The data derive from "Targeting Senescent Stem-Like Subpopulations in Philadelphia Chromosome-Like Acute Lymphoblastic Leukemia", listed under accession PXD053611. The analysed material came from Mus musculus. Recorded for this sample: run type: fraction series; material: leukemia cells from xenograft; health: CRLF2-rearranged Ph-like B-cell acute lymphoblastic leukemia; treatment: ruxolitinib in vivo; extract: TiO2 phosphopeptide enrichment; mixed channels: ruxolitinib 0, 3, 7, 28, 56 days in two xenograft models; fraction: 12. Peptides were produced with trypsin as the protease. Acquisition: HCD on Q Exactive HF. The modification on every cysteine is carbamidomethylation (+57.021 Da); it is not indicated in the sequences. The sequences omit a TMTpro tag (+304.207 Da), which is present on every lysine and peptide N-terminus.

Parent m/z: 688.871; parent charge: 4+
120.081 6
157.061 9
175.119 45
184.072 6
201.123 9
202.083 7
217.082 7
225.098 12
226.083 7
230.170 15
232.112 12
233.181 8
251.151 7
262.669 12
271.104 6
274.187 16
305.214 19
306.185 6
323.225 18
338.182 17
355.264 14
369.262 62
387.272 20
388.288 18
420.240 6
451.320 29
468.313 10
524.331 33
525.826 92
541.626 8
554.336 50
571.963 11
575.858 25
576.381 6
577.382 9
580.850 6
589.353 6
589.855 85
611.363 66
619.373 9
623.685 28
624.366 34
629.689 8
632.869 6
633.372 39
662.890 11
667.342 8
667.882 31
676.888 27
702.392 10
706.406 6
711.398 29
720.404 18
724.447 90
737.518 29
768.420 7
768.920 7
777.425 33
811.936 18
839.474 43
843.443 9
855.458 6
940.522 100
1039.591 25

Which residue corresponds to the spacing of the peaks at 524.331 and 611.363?
The gap comes to 87.032. The residue that fits is serine (S), residue mass 87.032.

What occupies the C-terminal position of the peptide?
R (arginine).

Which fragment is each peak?
175.119 y1, 274.187 y2, 387.272 y3, 524.331 y4, 262.669 y4++, 611.363 y5, 306.185 y5++, 724.447 y6, 839.474 y7, 420.240 y7++, 940.522 y8, 1039.591 y9, 737.518 b1, 369.262 b1++, 468.313 b3++, 525.826 b4++, 554.336 b5++, 589.855 b6++, 633.372 b7++, 676.888 b8++, 720.404 b9++, 777.425 b10++, 580.850 b6-H2O++, 624.366 b7-H2O++, 667.882 b8-H2O++, 711.398 b9-H2O++, 768.420 b10-H2O++, 184.072 int SN-H2O, 201.123 int VT, 202.083 int SN, 217.082 int TD, 225.098 int SH, 251.151 int HL, 338.182 int ISH, 305.214 tag ion, 768.920 b10-H2O++ M+1

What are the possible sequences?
{"KPTDGASSSNCVTDISHLVR": "99%"}

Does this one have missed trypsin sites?
Zero missed sites.

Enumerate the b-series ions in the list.
b1, b3, b4, b5, b6, b7, b8, b9 and b10.

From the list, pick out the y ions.
y1, y2, y3, y4, y5, y6, y7, y8 and y9.